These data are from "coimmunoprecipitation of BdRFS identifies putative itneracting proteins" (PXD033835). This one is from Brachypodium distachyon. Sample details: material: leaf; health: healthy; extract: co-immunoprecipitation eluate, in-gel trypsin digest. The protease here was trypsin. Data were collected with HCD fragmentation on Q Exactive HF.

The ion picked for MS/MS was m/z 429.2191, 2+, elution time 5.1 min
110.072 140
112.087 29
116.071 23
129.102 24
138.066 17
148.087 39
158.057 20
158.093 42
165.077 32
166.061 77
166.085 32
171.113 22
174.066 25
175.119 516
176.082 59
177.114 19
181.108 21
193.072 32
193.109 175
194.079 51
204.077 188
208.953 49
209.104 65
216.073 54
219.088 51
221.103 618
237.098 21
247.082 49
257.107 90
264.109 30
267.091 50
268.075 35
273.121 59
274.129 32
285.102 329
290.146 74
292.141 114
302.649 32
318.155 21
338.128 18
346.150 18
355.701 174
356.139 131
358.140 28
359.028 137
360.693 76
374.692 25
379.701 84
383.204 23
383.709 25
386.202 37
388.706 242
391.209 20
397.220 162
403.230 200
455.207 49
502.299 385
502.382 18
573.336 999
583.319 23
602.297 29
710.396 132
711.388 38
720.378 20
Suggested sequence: M[Oxidation]HAVIDR
Conf.: 99%
Modified residues: oxidation on M1
Monoisotopic mass: 856.4225 Da
Bond coverage: 6 of 6
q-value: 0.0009
Precursor neutral mass: 856.424 Da
Termini: one end was not made by the enzyme
Order not shown by the fragments: none
Peaks accounted for:
110.072,imm H
112.087,imm R-NH3
158.093,y1-NH3+
171.113,internal-AV
175.119,y1+
181.108,internal-HA-CO
209.104,internal-HA
221.103,b2-CH4SO+
257.107,a2+
267.091,b2-H2O+
273.121,y2-NH3+
285.102,b2+
290.146,y2+
292.141,b3-CH4SO+
338.128,b3-H2O+
355.701,y6++
356.139,b3+
386.202,y3-NH3+
391.209,b4-CH4SO+
397.220,prec-CH4SO++
403.230,y3+
455.207,b4+
502.299,y4+
573.336,y5+
710.396,y6+